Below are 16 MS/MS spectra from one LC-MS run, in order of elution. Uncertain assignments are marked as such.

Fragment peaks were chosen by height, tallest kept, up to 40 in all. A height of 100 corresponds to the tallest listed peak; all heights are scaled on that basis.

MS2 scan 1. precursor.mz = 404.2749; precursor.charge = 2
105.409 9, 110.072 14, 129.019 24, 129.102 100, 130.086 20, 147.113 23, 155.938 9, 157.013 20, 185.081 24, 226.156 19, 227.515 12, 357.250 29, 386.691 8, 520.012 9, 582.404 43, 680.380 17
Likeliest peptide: KPPKIPK - 90%
Share of listed intensity explained: 61%
Annotated peaks: 147.113 is y1, 357.250 is y3, 582.404 is y5, 226.156 is b2, 129.102 is y1-H2O, 130.086 is y1-NH3

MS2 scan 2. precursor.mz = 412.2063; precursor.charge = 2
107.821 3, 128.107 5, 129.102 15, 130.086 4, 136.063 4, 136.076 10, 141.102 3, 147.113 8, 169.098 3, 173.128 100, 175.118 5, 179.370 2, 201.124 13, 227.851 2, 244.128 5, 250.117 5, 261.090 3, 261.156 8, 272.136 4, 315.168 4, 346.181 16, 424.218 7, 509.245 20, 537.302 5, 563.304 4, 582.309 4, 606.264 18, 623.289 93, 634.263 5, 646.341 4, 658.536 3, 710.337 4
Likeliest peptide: SINYGNR - 95%
Share of listed intensity explained: 72%
Annotated peaks: 175.118 is y1, 346.181 is y3, 509.245 is y4, 623.289 is y5, 201.124 is b2, 315.168 is b3, 272.136 is y2-NH3, 606.264 is y5-NH3, 173.128 is a2, 136.076 is Imm-Y

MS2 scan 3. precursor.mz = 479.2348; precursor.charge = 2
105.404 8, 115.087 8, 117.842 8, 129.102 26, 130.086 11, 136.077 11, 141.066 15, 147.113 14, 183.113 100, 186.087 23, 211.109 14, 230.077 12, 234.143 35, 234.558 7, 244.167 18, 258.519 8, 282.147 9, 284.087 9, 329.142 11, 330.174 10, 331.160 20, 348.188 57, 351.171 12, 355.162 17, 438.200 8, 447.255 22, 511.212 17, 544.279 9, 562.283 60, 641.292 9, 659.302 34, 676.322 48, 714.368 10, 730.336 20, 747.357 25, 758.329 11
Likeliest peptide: [-17.0265]-QVANDVNSK - 99%
Share of listed intensity explained: 78%
Annotated peaks: 147.113 is y1, 234.143 is y2, 348.188 is y3, 447.255 is y4, 562.283 is y5, 676.322 is y6, 747.357 is y7, 211.109 is b2, 282.147 is b3, 511.212 is b5, 129.102 is y1-H2O, 130.086 is y1-NH3, 330.174 is y3-H2O, 331.160 is y3-NH3, 544.279 is y5-H2O, 659.302 is y6-NH3, 730.336 is y7-NH3, 183.113 is a2, 186.087 is internal AN, 230.077 is internal ND, 329.142 is internal NDV

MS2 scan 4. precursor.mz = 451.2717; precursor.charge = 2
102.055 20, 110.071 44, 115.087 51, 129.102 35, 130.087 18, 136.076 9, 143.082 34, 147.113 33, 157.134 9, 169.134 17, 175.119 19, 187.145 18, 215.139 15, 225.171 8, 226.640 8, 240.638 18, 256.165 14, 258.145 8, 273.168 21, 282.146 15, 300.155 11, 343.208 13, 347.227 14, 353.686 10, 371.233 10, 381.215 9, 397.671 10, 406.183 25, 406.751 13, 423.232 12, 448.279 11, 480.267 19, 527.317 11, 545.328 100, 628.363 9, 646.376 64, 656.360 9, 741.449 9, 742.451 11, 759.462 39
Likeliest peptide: AALTPTTVK - 99%
Share of listed intensity explained: 67%
Annotated peaks: 147.113 is y1, 347.227 is y3, 448.279 is y4, 545.328 is y5, 273.168 is y5++, 646.376 is y6, 759.462 is y7, 143.082 is b2, 256.165 is b3, 656.360 is b7, 129.102 is y1-H2O, 130.087 is y1-NH3, 527.317 is y5-H2O, 628.363 is y6-H2O, 741.449 is y7-H2O, 371.233 is y7-H2O++, 406.751 is y8-H2O++, 115.087 is a2, 187.145 is internal LT-CO, 215.139 is internal LT, 282.146 is internal TPT-H2O, 300.155 is internal TPT

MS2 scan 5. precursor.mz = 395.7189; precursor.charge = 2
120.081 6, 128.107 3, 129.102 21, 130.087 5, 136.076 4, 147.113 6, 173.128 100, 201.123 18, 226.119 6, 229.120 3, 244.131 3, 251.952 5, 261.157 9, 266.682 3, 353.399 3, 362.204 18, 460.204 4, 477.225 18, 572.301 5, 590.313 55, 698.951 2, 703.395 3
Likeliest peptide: SLLDTNK - 99%
Share of listed intensity explained: 90%
Annotated peaks: 147.113 is y1, 261.157 is y2, 362.204 is y3, 477.225 is y4, 590.313 is y5, 703.395 is y6, 201.123 is b2, 129.102 is y1-H2O, 130.087 is y1-NH3, 244.131 is y2-NH3, 460.204 is y4-NH3, 572.301 is y5-H2O, 173.128 is a2, 229.120 is internal LD

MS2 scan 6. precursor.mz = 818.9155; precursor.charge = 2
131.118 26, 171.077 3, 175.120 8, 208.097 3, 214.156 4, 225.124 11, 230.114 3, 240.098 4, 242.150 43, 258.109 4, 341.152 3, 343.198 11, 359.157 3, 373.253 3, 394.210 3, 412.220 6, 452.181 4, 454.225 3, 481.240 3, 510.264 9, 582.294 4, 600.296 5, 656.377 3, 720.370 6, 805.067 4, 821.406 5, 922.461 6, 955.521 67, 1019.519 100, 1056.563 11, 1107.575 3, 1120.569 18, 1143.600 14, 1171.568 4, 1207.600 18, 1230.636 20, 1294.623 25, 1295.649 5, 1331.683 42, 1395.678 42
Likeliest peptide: LQTSSTPTTAM[+15.9949]EVVR - 99%
Share of listed intensity explained: 85%
Annotated peaks: 175.120 is y1, 373.253 is y3, 720.370 is y6, 922.461 is y8, 1019.519 is y9, 510.264 is y9++, 1120.569 is y10, 1207.600 is y11, 1294.623 is y12, 1395.678 is y13, 242.150 is b2, 343.198 is b3, 656.377 is y6-CH4SO, 955.521 is y9-CH4SO, 1056.563 is y10-CH4SO, 1143.600 is y11-CH4SO, 1230.636 is y12-CH4SO, 1331.683 is y13-CH4SO, 225.124 is b2-NH3, 412.220 is b4-H2O, 600.296 is b6-H2O, 214.156 is a2, 230.114 is internal QT

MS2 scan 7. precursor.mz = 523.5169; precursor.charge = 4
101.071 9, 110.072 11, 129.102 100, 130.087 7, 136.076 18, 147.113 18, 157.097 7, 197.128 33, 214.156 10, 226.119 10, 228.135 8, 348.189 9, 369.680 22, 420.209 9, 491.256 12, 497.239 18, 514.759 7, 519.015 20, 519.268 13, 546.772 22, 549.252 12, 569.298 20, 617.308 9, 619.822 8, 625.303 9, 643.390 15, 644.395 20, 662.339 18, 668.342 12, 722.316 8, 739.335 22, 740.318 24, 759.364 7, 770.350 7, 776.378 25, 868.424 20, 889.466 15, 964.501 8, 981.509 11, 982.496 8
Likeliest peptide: QLNERDPTGVLKDNYSNK - 99%
Share of listed intensity explained: 68%
Annotated peaks: 147.113 is y1, 348.189 is y3, 625.303 is y5, 740.318 is y6, 868.424 is y7, 981.509 is y8, 491.256 is y8++, 569.298 is y10++, 619.822 is y11++, 668.342 is y12++, 617.308 is y16+++, 129.102 is y1-H2O, 130.087 is y1-NH3, 722.316 is y6-H2O, 739.335 is b6-NH3, 369.680 is b6-H2O++, 497.239 is b9-H2O++, 546.772 is b10-H2O++, 101.071 is a1, 214.156 is a2, 519.015 is precursor-H2O++++, 519.268 is precursor-NH3++++, 157.097 is internal GV, 228.135 is internal LN, 136.076 is Imm-Y

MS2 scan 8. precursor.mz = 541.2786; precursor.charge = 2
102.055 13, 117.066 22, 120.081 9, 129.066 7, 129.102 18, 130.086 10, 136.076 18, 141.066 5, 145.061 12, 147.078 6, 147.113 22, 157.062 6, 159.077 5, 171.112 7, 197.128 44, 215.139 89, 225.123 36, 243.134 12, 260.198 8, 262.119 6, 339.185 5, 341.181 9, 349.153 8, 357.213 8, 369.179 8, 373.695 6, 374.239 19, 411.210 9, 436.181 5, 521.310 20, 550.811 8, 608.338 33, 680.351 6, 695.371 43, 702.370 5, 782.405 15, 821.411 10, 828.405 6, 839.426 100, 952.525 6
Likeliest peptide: ELGSSSFNLK - 99%
Share of listed intensity explained: 80%
Annotated peaks: 147.113 is y1, 260.198 is y2, 374.239 is y3, 521.310 is y4, 608.338 is y5, 695.371 is y6, 782.405 is y7, 839.426 is y8, 243.134 is b2, 129.102 is y1-H2O, 130.086 is y1-NH3, 357.213 is y3-NH3, 339.185 is y6-H2O++, 821.411 is y8-H2O, 411.210 is y8-H2O++, 225.123 is b2-H2O, 369.179 is b4-H2O, 102.055 is a1, 215.139 is a2, 117.066 is internal GS-CO, 145.061 is internal GS, 171.112 is internal LG, 262.119 is internal FN, 349.153 is internal SFN, 436.181 is internal SSFN, 120.081 is Imm-F

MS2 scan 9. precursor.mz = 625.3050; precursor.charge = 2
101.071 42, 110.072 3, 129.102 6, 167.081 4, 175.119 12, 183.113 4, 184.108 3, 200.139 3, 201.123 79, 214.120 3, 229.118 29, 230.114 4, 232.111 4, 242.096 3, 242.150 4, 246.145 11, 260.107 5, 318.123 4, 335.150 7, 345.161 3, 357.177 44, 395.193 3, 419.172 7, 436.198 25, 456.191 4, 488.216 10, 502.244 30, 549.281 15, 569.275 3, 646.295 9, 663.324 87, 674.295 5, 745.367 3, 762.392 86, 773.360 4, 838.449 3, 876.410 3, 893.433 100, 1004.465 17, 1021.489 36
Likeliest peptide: DLQMVNITC[+57.0215]R - 99%
Share of listed intensity explained: 92%
Annotated peaks: 175.119 is y1, 335.150 is y2, 436.198 is y3, 549.281 is y4, 663.324 is y5, 762.392 is y6, 893.433 is y7, 1021.489 is y8, 229.118 is b2, 357.177 is b3, 488.216 is b4, 318.123 is y2-NH3, 419.172 is y3-NH3, 646.295 is y5-NH3, 745.367 is y6-NH3, 876.410 is y7-NH3, 1004.465 is y8-NH3, 502.244 is y8-H2O++, 569.275 is b5-H2O, 201.123 is a2, 214.120 is internal VN, 232.111 is internal QM-CO, 242.150 is internal LQ, 260.107 is internal QM, 345.161 is internal MVN, 101.071 is Imm-Q

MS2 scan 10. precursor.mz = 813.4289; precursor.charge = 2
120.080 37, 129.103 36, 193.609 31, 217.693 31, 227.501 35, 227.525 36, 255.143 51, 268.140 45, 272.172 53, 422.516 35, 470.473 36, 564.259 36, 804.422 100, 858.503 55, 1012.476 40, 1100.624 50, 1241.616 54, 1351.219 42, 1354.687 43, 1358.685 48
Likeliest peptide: [-17.0265]-QREELETTALSLPR - 90%
Share of listed intensity explained: 44%
Annotated peaks: 272.172 is y2, 858.503 is y8, 1100.624 is y10, 268.140 is b2, 1354.687 is b12, 255.143 is y2-NH3, 804.422 is precursor-H2O++

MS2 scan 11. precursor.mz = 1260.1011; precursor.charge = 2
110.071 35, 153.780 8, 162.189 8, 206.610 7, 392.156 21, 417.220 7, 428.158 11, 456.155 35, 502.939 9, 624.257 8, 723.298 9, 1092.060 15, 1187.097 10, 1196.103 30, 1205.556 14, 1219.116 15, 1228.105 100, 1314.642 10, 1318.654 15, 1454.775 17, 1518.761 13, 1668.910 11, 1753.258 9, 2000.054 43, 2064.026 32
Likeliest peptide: [+42.0106]-M[+15.9949]EHPAYTLSLLTTAGGLM[+15.9949]GYYR - 60%
Annotated peaks: 1205.556 is y11, 1318.654 is y12, 1518.761 is y14, 2064.026 is y19, 456.155 is b3, 624.257 is b5, 1314.642 is b11, 2000.054 is y19-CH4SO, 1092.060 is y20-H2O++, 392.156 is b3-CH4SO, 428.158 is a3, 1228.105 is precursor-CH4SO++, 110.071 is Imm-H

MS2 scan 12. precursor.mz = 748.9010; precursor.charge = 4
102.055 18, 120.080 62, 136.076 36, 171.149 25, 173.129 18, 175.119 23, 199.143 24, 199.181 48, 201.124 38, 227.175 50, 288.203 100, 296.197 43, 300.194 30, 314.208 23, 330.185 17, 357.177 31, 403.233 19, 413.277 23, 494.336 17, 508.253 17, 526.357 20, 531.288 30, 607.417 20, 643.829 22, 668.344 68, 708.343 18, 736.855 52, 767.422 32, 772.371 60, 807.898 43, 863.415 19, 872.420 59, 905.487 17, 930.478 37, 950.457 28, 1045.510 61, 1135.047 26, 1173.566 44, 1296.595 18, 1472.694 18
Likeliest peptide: LLSIVVVGGGPTGVEAAGELQDYVHQDLR - 99%
Share of listed intensity explained: 88%
Annotated peaks: 175.119 is y1, 288.203 is y2, 403.233 is y3, 531.288 is y4, 668.344 is y5, 767.422 is y6, 930.478 is y7, 1045.510 is y8, 1173.566 is y9, 643.829 is y10++, 708.343 is y11++, 736.855 is y12++, 772.371 is y13++, 807.898 is y14++, 872.420 is y15++, 950.457 is y17++, 1135.047 is y22++, 227.175 is b2, 314.208 is b3, 526.357 is b5, 863.415 is y15-H2O++, 296.197 is b3-H2O, 607.417 is b6-H2O, 199.181 is a2, 171.149 is internal VV-CO, 173.129 is internal LS-CO, 199.143 is internal VV, 201.124 is internal LS, 300.194 is internal SIV, 357.177 is internal LQD, 413.277 is internal LSIV, 102.055 is Imm-E, 136.076 is Imm-Y

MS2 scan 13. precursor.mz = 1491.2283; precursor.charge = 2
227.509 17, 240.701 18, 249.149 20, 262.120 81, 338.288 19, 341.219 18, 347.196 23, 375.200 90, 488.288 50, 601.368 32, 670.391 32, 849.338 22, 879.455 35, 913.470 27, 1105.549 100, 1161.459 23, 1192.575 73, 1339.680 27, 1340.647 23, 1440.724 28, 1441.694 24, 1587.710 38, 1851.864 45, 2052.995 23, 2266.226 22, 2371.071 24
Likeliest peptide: FNILLDDVSITYM[+15.9949]TFSPEFTNAVEAK - 90%
Share of listed intensity explained: 68%
Annotated peaks: 347.196 is y3, 879.455 is y8, 1105.549 is y10, 1192.575 is y11, 1440.724 is y13, 1587.710 is y14, 1851.864 is y16, 262.120 is b2, 375.200 is b3, 488.288 is b4, 601.368 is b5, 913.470 is b8-NH3, 341.219 is internal NIL

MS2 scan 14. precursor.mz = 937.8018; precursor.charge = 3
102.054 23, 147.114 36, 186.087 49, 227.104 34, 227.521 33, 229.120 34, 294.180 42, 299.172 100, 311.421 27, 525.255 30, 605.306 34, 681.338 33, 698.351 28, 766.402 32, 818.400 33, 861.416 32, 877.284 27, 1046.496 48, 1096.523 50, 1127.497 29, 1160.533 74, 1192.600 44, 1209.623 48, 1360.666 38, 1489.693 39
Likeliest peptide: QGLPEIQDSQLLESLNNAYQEFFK - 98%
Share of listed intensity explained: 75%
Annotated peaks: 147.114 is y1, 294.180 is y2, 698.351 is y5, 861.416 is y6, 1046.496 is y8, 1160.533 is y9, 1360.666 is y11, 1489.693 is y12, 186.087 is b2, 299.172 is b3, 766.402 is b7, 1096.523 is b10, 1209.623 is b11, 681.338 is y5-NH3, 1192.600 is b11-NH3, 227.104 is internal PE, 102.054 is Imm-E

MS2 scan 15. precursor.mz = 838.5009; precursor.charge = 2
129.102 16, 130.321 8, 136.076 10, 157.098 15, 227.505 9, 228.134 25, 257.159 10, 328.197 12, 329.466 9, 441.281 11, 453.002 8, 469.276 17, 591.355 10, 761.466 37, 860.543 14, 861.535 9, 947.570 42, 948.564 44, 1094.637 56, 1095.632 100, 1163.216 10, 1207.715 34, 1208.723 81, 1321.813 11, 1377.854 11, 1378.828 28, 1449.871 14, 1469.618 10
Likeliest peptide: GVAAGLLFSVGLFAVVR - 99%
Share of listed intensity explained: 43%
Annotated peaks: 591.355 is y5, 761.466 is y7, 860.543 is y8, 947.570 is y9, 1094.637 is y10, 1207.715 is y11, 157.098 is b2, 228.134 is b3, 469.276 is b6, 257.159 is y2-NH3, 129.102 is a2, 441.281 is a6

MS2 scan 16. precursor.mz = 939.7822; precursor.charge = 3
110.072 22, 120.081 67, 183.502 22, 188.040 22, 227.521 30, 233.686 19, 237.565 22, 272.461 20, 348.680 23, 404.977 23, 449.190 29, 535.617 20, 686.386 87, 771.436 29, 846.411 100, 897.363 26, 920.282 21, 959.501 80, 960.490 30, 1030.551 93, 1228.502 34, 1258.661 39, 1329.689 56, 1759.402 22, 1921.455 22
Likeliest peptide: NSVYM[+15.9949]GSAAMAEFLADIALC[+57.0215]PLEATR - 60%; alternatively NSVYMGSAAM[+15.9949]AEFLADIALC[+57.0215]PLEATR - 30%
Annotated peaks for the first candidate: 686.386 is y6, 846.411 is y7, 959.501 is y8, 1030.551 is y9, 1258.661 is y11, 1329.689 is y12, 897.363 is b9, 1228.502 is b12, 120.081 is Imm-F

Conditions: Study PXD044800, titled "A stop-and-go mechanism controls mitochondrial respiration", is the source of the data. Taxon: Saccharomyces cerevisiae. Protease used: trypsin. MS/MS acquired on Orbitrap Exploris 480.